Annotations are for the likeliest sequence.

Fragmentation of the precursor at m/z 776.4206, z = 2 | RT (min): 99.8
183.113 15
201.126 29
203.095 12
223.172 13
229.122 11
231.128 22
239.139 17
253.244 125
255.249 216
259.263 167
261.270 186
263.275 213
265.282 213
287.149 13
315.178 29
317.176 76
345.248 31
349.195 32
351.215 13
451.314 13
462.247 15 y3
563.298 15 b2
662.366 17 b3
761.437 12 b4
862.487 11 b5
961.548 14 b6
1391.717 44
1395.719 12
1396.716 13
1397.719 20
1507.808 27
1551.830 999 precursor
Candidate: [+304.2071]-EEVVTVETWR
Est. probability: 90%
Modifications: a TMTpro tag on the N-terminus

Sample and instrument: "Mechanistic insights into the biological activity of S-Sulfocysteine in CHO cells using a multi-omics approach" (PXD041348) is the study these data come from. The sample derives from Cricetulus griseus. Protease: trypsin. For these measurements the instrument was timsTOF Pro.